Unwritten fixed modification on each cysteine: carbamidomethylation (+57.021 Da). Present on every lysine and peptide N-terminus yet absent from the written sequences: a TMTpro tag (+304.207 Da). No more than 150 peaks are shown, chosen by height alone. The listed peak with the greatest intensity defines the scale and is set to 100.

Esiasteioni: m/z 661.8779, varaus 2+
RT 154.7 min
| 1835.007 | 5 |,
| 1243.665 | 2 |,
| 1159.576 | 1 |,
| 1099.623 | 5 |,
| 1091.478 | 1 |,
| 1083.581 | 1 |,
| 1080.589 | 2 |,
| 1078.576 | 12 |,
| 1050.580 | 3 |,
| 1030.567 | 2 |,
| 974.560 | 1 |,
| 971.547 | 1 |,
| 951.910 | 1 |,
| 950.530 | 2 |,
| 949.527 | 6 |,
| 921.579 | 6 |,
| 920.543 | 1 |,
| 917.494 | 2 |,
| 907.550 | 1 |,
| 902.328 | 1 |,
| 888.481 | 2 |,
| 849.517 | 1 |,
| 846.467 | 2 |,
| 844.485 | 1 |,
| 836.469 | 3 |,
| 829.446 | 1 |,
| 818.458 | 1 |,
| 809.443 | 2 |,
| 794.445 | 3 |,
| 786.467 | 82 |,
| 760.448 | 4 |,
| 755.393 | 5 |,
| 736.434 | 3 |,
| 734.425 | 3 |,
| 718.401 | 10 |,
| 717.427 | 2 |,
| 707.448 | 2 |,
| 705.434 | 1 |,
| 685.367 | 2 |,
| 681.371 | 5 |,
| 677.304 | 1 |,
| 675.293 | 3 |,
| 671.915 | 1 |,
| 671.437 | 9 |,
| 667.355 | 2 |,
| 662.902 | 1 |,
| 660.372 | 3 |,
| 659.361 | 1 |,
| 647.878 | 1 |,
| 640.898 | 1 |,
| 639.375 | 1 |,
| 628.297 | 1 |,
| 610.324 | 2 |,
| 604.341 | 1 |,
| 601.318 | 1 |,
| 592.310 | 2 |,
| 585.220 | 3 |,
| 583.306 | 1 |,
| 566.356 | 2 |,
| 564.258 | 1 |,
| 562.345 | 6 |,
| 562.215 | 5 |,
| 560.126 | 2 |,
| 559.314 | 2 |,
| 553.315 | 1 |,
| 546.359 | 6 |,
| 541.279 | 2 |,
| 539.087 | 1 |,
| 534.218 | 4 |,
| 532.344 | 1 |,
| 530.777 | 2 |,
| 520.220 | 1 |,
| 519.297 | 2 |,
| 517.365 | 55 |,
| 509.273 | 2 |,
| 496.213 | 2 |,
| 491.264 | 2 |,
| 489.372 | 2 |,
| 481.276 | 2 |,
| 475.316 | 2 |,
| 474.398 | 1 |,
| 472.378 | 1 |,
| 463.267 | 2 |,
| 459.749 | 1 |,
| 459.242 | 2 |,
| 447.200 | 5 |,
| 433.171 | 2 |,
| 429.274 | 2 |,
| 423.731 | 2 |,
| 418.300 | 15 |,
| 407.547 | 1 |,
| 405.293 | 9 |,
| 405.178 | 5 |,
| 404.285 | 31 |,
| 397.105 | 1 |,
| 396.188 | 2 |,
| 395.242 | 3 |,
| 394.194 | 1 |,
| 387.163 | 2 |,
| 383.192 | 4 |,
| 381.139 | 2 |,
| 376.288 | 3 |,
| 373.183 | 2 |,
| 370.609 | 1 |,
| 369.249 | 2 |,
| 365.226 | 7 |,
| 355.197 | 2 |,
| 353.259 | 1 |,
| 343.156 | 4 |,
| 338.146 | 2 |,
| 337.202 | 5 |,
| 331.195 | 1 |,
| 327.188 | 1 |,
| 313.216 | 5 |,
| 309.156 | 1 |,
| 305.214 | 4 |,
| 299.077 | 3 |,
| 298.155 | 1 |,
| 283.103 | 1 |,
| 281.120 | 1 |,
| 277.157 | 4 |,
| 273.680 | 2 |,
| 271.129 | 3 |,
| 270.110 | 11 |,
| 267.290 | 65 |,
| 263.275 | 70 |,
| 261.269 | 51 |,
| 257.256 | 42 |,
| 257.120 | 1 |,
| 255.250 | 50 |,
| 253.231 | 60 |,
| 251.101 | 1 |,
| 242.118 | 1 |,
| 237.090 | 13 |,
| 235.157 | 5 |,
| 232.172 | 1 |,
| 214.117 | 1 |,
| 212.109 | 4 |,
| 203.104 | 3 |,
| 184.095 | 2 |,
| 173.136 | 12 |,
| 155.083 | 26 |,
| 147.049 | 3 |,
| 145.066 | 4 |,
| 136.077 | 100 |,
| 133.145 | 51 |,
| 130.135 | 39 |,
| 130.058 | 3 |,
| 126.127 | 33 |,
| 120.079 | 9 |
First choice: VLPGDYEIL
Est. probability: 95%
Calculated monoisotopic mass: 1321.7454 Da | Share of listed intensity explained: 40% | Bond coverage: 6 of 8 | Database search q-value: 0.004 | Specificity: one end was not made by the enzyme
Assigned peaks:
404.29 → b1 +V
517.37 → b2 +L
671.44 → b4 +PG
786.47 → b5 +D
949.53 → b6 +Y
1078.58 → b7 +E
376.29 → a1
489.37 → a2
1050.58 → a7
270.11 → PGD internal
383.19 → LPGD internal
433.17 → PGDY internal
562.22 → PGDYE internal
675.29 → PGDYEI internal
136.08 → imm. Y
305.21 → whole tag
126.13 → reporter
130.14 → reporter
133.15 → reporter
950.53 → b6 isotope

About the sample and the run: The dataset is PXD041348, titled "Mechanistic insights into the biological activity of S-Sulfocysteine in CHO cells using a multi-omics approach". The specimen is from Cricetulus griseus. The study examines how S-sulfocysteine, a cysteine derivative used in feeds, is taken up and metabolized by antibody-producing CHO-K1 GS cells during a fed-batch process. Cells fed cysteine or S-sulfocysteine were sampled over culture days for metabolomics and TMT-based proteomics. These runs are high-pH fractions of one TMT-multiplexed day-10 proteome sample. Sample conditions: run type: fraction series; strain: CHO-K1 GS; material: cells; extract: tryptic peptides, high pH reversed-phase fraction; fraction: fraction 2. Peptides were produced with trypsin as the protease. The spectra were recorded on timsTOF Pro.